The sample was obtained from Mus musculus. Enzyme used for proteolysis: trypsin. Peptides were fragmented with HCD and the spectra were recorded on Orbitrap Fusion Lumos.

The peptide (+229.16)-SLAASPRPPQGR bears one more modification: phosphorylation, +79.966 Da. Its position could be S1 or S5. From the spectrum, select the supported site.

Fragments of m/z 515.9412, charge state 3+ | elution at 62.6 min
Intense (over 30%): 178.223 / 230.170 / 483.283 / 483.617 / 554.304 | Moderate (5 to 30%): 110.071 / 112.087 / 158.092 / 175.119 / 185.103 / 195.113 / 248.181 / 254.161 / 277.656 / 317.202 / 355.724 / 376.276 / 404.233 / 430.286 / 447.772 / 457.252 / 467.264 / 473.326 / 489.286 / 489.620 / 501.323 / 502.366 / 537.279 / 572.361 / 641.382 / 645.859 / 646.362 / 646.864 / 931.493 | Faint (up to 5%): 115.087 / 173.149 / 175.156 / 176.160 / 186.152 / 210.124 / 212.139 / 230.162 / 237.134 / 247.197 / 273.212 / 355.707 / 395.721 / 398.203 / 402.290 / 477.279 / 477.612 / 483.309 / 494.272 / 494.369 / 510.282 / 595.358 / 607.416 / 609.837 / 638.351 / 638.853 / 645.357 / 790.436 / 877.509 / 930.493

With the modification at S5, the peptide reads (+229.16)-SLAAS(+79.97)PRPPQGR. S5 fits b(2) at 430.286, b(3) at 501.323 and b(4) at 572.361; the alternative, S1, fails to.

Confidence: near certain
Assignments:
- immonium R-NH3, 112.087
- y(1)-NH3, 158.092
- y(1), 175.119
- PP internal, 195.113
- intact tag, 230.170
- PR internal, 254.161
- y(5)(2+), 277.656
- b(1), 317.202
- y(6)(2+), 355.707
- y(7)-NH3(2+), 395.721
- a(2), 402.290
- y(7)(2+), 404.233
- b(2), 430.286
- b(7)-H3PO4(2+), 447.772
- y(4), 457.252
- a(3), 473.326
- p-H3PO4(3+), 483.283
- b(3)-H2O, 483.309
- b(3), 501.323
- y(5)-NH3, 537.279
- y(5), 554.304
- b(4), 572.361
- b(5)-H3PO4, 641.382
- y(7)-NH3, 790.436